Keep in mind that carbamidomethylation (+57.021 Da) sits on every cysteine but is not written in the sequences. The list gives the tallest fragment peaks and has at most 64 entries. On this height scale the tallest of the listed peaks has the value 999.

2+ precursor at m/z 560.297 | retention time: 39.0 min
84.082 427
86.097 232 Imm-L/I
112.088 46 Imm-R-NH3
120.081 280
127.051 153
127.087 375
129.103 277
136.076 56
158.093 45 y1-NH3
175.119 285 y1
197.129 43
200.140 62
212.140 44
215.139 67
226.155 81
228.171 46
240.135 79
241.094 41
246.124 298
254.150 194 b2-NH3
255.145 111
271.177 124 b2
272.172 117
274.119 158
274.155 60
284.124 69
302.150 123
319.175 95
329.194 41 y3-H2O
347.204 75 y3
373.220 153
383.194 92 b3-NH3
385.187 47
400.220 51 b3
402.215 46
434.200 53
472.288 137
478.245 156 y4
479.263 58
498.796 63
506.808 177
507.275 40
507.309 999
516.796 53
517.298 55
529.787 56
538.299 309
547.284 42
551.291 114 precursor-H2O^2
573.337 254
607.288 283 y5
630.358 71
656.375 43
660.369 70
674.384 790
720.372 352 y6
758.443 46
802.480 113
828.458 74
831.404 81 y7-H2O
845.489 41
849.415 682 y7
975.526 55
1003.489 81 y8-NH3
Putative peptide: VK(carb)EIEMATR (confidence 85%)
PTMs: carbamylation on K2
Theoretical neutral mass: 1118.5754 Da
Intensity explained: 30%
Backbone bonds with an ion: 6 of 8
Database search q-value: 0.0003
Neutral mass: 1118.579 Da
Order not shown by the fragments: V1-K2, A7-T8

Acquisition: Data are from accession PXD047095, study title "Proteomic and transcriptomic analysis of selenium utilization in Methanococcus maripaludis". Taxonomy: Methanococcus maripaludis. Sample conditions: strain: JJ (DSM 2067); genome: CP026606; material: cells; medium: McSe medium. Digestion was done with trypsin. Instrument: Q Exactive (fragmentation by HCD).